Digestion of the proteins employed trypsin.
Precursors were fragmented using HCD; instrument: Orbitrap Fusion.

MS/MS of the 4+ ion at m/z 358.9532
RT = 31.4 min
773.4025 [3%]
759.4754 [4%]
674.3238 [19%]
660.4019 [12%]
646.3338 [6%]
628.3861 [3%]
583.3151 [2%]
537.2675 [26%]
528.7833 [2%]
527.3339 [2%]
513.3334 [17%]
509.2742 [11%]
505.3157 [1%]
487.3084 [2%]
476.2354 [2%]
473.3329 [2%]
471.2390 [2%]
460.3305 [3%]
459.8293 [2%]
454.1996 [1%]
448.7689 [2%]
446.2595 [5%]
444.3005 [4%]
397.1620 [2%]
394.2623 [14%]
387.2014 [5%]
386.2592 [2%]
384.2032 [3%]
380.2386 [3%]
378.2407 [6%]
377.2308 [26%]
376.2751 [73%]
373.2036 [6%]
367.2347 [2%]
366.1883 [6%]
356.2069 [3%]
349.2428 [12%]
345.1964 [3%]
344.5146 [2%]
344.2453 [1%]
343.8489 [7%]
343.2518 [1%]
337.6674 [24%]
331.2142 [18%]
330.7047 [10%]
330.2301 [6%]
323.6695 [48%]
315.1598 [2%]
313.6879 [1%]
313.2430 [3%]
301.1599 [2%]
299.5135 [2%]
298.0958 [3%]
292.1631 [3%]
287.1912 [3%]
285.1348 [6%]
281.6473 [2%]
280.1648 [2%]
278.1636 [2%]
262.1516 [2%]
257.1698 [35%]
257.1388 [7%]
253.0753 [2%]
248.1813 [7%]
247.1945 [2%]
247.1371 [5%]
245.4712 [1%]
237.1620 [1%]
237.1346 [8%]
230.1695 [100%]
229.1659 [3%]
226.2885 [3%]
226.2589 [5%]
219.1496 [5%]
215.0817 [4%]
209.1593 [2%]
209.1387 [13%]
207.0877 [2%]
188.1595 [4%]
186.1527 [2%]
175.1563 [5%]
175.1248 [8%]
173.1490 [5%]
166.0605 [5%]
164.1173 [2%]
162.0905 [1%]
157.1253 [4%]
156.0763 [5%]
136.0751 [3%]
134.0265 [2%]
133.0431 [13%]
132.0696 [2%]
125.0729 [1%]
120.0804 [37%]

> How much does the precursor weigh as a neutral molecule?
It is 1431.784 Da, since (m/z − 1.00728) × 4 gives that value.

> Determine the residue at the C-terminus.
Lysine, i.e. K.

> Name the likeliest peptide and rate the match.
[TMT6plex]-FC[Carbamidomethyl]HVFHK[TMT6plex]
P(correct): 99%

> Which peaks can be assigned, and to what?
376.2751 (y1) | 513.3334 (y2) | 257.1698 (y2^2) | 660.4019 (y3) | 330.7047 (y3^2) | 759.4754 (y4) | 380.2386 (y4^2) | 448.7689 (y5^2) | 299.5135 (y5^3) | 528.7833 (y6^2) | 537.2675 (b2) | 674.3238 (b3) | 337.6674 (b3^2) | 773.4025 (b4) | 387.2014 (b4^2) | 349.2428 (a1) | 509.2742 (a2) | 646.3338 (a3) | 209.1387 (internal HV-CO) | 237.1346 (internal HV) | 257.1388 (internal FH-CO) | 285.1348 (internal FH) | 298.0958 (internal C[Carbamidomethyl]H) | 384.2032 (internal HVF) | 397.1620 (internal C[Carbamidomethyl]HV) | 120.0804 (imm. F) | 133.0431 (imm. C(cam)) | 230.1695 (intact tag)

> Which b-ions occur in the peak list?
b2, b3 and b4.

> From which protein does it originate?
Huntingtin-interacting protein 1 (HIP1, O00291), residues 95 to 101.

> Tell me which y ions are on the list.
y1, y2, y3, y4, y5 and y6.

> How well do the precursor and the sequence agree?
The calculated m/z comes out at 358.9536, for an error of -1.0 ppm.